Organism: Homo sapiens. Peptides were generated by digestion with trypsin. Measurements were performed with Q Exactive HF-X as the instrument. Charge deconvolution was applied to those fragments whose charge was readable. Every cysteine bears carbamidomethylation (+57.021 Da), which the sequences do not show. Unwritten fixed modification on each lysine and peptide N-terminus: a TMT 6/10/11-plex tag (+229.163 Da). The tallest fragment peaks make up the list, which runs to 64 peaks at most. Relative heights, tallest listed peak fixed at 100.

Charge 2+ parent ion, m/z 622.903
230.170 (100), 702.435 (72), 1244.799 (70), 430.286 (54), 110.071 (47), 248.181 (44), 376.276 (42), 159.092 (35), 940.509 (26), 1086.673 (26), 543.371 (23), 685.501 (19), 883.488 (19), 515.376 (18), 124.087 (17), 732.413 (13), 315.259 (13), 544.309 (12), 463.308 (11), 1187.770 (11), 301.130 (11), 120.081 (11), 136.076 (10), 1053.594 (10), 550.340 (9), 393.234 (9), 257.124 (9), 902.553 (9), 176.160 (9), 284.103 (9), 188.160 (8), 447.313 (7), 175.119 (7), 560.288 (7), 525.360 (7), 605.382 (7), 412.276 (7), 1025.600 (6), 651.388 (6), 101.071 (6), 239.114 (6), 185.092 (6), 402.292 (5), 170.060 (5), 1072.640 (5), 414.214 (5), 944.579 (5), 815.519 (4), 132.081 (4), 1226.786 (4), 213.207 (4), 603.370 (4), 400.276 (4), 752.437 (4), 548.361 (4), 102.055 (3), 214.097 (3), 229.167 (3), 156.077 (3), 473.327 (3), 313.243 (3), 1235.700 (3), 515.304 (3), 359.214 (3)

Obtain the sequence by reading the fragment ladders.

The uncharged mass of the precursor at m/z 622.903 (2+) is 1243.791 Da.

The y series is read from the C-terminus and starts from water plus a proton (19.018):
y1 376.276: +357.258 = K(+229.16)
y2 447.313: +71.037 = A
y? 702.435: +255.122 = residues not identified by this step
y? 815.519: +113.084 = L/I
y? 902.553: +87.034 = S
Beyond the last y ion, up to the whole peptide (MH+): 342.25 = L/I with the terminal +229.16

b fragments, read from the N-terminus, starting with one proton (1.007):
b2 430.286: +429.279 = a gap, perhaps L/I + S, or T + V, after taking off the terminal +229.16
b3 543.371: +113.085 = L/I

That gives LSL[255.122]AK; these steps do not settle the rest. Each L may be isoleucine.

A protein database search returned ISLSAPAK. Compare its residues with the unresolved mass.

The gap of 255.122 is SAP, calculated 255.122.
Its calculated mass is 1243.791 Da, and the precursor gives 1243.791.

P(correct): 98%
Identified fragments:
cleaved tag 230.170
a1+ 315.259
y1+ 376.276
a2+ 402.292
b2-H2O+ 412.276
b2+ 430.286
y2+ 447.313
a3+ 515.376
b3-H2O+ 525.360
b3+ 543.371
y5+ 702.435
y6+ 815.519
y7+ 902.553
parent+ 1244.799